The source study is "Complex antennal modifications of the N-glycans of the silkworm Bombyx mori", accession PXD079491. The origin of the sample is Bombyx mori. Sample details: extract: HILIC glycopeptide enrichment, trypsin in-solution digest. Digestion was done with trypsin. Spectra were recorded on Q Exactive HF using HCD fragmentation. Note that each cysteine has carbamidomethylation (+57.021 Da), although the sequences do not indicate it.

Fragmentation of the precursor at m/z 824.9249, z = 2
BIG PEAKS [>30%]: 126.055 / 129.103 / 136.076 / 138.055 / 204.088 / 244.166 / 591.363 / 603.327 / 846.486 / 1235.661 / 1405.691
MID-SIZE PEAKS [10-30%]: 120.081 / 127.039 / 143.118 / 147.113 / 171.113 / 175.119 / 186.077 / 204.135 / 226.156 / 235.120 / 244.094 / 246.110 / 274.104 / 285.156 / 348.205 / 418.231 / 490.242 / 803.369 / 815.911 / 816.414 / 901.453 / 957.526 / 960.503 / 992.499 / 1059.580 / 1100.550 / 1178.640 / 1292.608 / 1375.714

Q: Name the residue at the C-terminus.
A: Lysine (K).

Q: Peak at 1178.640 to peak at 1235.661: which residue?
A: A difference of 57.021 is observed; it matches glycine (G), residue mass 57.021.

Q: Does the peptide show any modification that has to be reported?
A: No modification to report.

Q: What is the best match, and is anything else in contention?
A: VANEGGFQPSAPHIPK
Estimated probability: 99%

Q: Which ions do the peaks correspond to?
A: 120.08 imm F, 129.10 y1-H2O, 143.12 a2, 147.11 y1, 171.11 b2, 226.16 y2-H2O, 235.12 internal PH, 244.09 internal NE, 244.17 y2, 285.16 b3, 348.21 internal PHI, 490.24 internal PSAPH, 591.36 y5, 603.33 internal PSAPHI, 803.37 b8, 816.41 prec-NH3²⁺, 846.49 y8, 957.53 y9-NH3, 1178.64 y11, 1235.66 y12, 1292.61 b13, 1405.69 b14

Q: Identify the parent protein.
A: LCP18 (692371, O96052), residues 89 to 104.